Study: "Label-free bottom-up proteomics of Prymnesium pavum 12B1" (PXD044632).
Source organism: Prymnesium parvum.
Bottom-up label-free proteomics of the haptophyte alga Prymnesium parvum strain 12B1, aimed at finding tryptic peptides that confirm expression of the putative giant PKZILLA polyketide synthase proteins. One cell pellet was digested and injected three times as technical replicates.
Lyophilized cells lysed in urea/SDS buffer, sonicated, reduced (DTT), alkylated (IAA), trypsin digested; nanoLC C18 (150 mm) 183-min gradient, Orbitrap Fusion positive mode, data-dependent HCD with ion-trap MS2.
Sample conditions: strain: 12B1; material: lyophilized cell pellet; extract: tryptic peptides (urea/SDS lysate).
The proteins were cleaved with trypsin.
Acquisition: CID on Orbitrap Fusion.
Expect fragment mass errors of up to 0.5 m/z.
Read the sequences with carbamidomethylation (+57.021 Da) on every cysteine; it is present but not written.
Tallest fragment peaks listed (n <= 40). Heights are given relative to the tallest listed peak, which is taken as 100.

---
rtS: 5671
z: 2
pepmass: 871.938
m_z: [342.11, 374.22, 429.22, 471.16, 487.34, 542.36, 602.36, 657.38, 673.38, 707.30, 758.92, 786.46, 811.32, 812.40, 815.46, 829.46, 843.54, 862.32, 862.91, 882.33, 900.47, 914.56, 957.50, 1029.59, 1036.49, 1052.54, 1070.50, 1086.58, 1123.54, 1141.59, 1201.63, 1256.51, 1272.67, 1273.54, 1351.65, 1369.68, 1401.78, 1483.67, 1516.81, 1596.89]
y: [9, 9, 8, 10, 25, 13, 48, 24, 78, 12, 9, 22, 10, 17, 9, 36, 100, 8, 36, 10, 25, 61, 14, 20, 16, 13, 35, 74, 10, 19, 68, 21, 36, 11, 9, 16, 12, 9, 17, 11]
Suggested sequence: LLDEADGDAGLADLNLK, 99%
Mods: none
Chemical formula: C74H123N19O29
Calculated monoisotopic mass: 1741.8734 Da
Explained intensity: 94%
Cleavages seen: 16 of 16
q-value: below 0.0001
Source protein: cyclin-dependent kinase (AB1Y20_009205, A0AB34K3X5)
Residues: 90-106
Precursor neutral mass: 1741.861 Da
Residues whose order the peaks leave open: none
Peaks accounted for:
ion	m/z
y3	374.22
y4	487.34
y5	602.36
y6	673.38
y7	786.46
y8	843.54
y9	914.56
y10	1029.59
y11	1086.58
y12	1201.63
y13	1272.67
y14	1401.78
y15	1516.81
y15 2+	758.92
y16 2+	815.46
b3	342.11
b4	471.16
b5	542.36
b6	657.38
b8	829.46
b9	900.47
b10	957.50
b11	1070.50
b12	1141.59
b13	1256.51
b14	1369.68
b15	1483.67
b16	1596.89
b8-H2O	811.32
b9-H2O	882.33
b11-H2O	1052.54
b12-H2O	1123.54
b14-H2O	1351.65
precursor-H2O 2+	862.91
y13 M+1	1273.54